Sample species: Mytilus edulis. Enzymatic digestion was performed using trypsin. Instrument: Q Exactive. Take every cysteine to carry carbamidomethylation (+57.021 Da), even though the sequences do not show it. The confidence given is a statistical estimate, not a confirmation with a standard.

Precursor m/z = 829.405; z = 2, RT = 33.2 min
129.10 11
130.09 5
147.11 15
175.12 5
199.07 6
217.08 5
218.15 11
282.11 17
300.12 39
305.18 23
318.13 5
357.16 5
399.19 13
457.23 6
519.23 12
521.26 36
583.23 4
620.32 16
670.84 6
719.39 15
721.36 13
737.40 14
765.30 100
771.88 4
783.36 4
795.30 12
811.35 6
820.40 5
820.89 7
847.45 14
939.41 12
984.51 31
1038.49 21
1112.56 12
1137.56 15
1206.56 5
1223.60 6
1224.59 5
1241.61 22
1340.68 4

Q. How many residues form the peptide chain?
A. It has 15 residues.

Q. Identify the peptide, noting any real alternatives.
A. DTTVEQHQVVSESAK
Certainty: near certain

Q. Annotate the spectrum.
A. 147.11 [y1], 218.15 [y2], 305.18 [y3], 521.26 [y5], 620.32 [y6], 719.39 [y7], 847.45 [y8], 984.51 [y9], 1112.56 [y10], 1241.61 [y11], 1340.68 [y12], 670.84 [y12²⁺], 721.36 [y13²⁺], 771.88 [y14²⁺], 217.08 [b2], 318.13 [b3], 811.35 [b7], 939.41 [b8], 1038.49 [b9], 1137.56 [b10], 1224.59 [b11], 129.10 [y1-H2O], 130.09 [y1-NH3], 1223.60 [y11-H2O], 199.07 [b2-H2O], 300.12 [b3-H2O], 399.19 [b4-H2O], 1206.56 [b11-H2O], 783.36 [a7], 820.40 [precursor-H2O²⁺], 820.89 [precursor-NH3²⁺]

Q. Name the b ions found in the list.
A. b2, b3, b7, b8, b9, b10 and b11.

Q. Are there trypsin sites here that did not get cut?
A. None.